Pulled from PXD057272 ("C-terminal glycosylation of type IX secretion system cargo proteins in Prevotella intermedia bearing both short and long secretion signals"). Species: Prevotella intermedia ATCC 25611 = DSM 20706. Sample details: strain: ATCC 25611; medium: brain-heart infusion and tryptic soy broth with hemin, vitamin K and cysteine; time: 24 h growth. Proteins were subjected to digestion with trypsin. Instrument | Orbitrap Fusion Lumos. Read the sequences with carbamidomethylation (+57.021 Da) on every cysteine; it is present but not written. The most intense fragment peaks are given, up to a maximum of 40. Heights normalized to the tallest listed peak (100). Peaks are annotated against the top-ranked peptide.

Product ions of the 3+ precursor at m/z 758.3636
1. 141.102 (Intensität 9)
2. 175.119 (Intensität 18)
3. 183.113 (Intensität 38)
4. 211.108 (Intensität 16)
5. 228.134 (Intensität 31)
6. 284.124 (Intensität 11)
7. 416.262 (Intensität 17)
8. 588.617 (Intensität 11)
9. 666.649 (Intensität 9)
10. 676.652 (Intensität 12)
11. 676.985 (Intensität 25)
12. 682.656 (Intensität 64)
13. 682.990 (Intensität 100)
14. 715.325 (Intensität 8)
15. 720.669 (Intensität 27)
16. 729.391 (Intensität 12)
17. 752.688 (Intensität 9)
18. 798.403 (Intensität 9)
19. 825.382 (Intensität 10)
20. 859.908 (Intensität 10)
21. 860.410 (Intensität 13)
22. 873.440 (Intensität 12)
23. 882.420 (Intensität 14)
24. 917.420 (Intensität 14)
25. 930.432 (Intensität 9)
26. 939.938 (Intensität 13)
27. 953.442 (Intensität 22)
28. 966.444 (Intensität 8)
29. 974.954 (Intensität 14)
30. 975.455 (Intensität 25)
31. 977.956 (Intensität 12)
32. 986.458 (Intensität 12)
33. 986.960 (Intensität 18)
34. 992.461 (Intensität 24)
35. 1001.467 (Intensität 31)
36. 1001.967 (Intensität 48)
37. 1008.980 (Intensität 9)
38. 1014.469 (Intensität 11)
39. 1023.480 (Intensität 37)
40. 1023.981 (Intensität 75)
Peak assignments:
y1: 175.119
b2-NH3: 211.108
b2: 228.134
int. PAD: 284.124
y4: 416.262
y19^3: 682.656
y19^3+i: 682.990
y20^3: 720.669
y7: 729.391
precursor-NH3^3: 752.688
y15^2: 825.382
y9: 873.440
y17-H2O^2: 930.432
y18-NH3^2: 966.444
y18^2: 974.954
y18^2+i: 975.455
y19-H2O^2: 1014.469
y19^2: 1023.480
y19^2+i: 1023.981
Proposed peptide: LNPADLYVTVFEGSPSEGIAR with a calcium ion in place of two protons (+37.947 Da); the site is not settled - 40% / another sequence or form - 60%
Measured neutral mass: 2272.069 Da